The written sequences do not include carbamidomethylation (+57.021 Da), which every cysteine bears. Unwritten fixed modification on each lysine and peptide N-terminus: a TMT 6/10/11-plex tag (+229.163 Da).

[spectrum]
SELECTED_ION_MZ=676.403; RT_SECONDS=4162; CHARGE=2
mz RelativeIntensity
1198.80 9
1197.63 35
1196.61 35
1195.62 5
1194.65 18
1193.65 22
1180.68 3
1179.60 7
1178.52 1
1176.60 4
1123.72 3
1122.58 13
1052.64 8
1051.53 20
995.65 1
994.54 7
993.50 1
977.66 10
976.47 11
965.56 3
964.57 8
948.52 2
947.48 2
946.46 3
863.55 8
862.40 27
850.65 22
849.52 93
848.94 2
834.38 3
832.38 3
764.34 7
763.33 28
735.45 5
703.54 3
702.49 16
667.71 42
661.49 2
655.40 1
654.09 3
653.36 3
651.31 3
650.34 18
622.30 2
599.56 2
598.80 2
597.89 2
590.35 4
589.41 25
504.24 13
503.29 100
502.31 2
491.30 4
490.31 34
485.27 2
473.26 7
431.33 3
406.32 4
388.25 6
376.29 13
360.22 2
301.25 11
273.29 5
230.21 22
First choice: ASDFLVNK - 0.99
PTMs: only the fixed ones
Elemental formula: C56[13C]8H104N12[15N]2O17
Explained intensity: 70%
Bonds covered: 7 of 7
Source protein: Chaperonin GroEL (groEL, B1X3Z7)
Location: 122-129
Neutral mass: 1350.791 Da
Marked peaks:
ion	m/z
y1	376.29
y2	490.31
y3	589.41
y4	702.49
y5	849.52
y6	964.57
y7	1051.53
b1	301.25
b2	388.25
b3	503.29
b4	650.34
b5	763.33
b6	862.40
b7	976.47
y2-17	473.26
y6-18	946.46
b3-18	485.27
a1	273.29
a2	360.22
a5	735.45
precursor-18^2+	667.71
y2 13C	491.30
b3 13C	504.24
y3 13C	590.35
b4 13C	651.31
y4 13C	703.54
b5 13C	764.34
y5 13C	850.65
b6 13C	863.55
y6 13C	965.56
y7 13C	1052.64

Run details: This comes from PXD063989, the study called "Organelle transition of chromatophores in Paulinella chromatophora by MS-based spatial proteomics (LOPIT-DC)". The sample under study is from Paulinella chromatophora. Conditions of this sample: material: cells; channels: 10 differential centrifugation fractions plus whole cell lysate. Protease: trypsin. How were the spectra acquired? On Orbitrap Fusion Lumos, using CID. The fragment scans are low resolution (about ±0.5 m/z).